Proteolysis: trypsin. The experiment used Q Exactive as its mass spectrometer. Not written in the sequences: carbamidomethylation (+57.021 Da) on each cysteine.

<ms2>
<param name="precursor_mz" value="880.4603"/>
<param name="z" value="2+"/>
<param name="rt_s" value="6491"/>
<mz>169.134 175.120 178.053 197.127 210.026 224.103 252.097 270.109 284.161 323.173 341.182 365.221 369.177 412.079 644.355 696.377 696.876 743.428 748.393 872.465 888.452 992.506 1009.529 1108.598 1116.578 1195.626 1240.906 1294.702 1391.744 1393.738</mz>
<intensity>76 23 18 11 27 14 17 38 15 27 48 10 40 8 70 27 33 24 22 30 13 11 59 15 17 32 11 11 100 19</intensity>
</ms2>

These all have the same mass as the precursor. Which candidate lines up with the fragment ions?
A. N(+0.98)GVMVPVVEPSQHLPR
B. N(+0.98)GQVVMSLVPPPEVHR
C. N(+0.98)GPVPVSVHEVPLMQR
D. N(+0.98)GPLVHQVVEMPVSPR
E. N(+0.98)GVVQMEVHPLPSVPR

N(+0.98)GPVPVSVHEVPLMQR, option C.

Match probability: 0.98
Identified fragments: int(PV-CO) 169.134 | y1 175.120 | int(PV) 197.127 | b3-H2O 252.097 | b3 270.109 | int(PVS) 284.161 | a4 341.182 | b4 369.177 | y5 644.355 | y12^2 696.377 | y12^2 13C 696.876 | y6 743.428 | y7 872.465 | b9 888.452 | y8-NH3 992.506 | y8 1009.529 | y9 1108.598 | b11 1116.578 | y10 1195.626 | y11 1294.702 | y12 1391.744